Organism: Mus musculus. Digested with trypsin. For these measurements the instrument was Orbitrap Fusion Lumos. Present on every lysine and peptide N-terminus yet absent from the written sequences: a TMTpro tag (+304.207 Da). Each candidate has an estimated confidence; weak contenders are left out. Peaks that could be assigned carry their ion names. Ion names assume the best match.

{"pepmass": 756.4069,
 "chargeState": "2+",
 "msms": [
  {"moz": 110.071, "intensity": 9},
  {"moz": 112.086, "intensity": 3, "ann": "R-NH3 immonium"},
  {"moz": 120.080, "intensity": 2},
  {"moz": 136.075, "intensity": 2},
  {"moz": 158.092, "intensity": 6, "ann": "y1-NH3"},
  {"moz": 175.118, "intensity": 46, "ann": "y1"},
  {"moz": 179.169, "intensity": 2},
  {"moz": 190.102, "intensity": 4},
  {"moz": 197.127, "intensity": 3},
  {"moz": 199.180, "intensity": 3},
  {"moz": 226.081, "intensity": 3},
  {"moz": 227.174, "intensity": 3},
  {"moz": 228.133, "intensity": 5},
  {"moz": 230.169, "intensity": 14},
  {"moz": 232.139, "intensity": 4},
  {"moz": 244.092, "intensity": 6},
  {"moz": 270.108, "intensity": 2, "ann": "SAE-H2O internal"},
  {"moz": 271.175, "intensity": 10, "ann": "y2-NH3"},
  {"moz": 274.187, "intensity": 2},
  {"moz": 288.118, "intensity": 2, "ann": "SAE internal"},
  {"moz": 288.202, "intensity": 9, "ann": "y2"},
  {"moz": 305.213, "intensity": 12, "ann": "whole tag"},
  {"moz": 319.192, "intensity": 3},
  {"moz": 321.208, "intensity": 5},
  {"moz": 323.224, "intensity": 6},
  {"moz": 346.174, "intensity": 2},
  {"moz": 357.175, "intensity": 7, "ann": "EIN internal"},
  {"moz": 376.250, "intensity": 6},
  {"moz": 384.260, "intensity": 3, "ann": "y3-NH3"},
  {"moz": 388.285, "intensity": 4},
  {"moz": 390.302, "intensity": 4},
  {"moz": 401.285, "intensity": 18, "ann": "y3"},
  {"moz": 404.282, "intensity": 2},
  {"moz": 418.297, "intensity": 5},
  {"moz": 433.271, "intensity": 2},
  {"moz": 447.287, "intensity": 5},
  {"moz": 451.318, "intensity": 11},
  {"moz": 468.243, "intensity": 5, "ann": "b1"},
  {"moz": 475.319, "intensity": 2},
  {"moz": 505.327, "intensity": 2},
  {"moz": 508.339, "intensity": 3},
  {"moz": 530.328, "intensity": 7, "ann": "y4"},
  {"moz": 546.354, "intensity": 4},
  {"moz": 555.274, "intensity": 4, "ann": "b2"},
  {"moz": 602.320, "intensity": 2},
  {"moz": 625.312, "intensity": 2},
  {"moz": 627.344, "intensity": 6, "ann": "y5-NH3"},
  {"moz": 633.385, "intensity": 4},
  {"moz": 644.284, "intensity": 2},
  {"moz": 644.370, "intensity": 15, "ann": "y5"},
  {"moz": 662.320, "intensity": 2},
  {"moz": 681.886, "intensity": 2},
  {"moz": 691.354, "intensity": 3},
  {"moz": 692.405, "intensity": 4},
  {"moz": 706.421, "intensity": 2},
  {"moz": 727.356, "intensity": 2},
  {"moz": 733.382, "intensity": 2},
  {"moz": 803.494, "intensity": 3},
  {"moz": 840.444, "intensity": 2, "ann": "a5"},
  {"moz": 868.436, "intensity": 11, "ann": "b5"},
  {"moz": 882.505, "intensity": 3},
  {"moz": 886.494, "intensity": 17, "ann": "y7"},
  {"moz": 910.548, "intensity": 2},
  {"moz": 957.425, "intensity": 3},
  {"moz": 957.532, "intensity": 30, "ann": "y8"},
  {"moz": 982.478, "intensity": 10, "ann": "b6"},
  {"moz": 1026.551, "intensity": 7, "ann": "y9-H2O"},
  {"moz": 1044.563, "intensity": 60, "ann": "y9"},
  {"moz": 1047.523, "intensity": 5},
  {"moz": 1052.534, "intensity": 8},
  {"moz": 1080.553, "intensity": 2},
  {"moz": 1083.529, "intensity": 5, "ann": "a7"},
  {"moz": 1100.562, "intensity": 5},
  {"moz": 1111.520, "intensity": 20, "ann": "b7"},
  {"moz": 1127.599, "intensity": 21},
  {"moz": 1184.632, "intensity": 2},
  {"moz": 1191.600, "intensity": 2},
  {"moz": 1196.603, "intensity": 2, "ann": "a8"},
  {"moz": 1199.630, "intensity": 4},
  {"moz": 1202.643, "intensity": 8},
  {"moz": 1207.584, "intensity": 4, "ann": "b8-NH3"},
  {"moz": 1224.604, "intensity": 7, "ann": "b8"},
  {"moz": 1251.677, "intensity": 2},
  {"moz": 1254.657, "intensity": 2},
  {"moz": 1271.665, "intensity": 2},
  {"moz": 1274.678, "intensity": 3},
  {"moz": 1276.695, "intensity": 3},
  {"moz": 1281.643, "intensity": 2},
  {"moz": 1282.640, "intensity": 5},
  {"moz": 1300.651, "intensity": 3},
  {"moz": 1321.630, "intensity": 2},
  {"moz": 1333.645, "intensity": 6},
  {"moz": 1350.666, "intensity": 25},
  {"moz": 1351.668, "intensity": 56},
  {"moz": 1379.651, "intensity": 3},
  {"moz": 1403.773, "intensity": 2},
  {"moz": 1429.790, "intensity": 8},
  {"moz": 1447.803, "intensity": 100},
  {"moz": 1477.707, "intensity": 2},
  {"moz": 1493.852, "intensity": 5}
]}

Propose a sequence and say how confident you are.
M(diox)SAEINEIIR
Assignment confidence: high, 90%

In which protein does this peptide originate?
Vinculin (Vcl, Q64727), residues 237 to 246.

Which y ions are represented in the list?
y1, y2, y3, y4, y5, y7, y8 and y9.

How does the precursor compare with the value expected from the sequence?
The calculated value is m/z 756.4066, and the resulting error is +0.4 ppm.

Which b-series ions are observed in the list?
b1, b2, b5, b6, b7 and b8.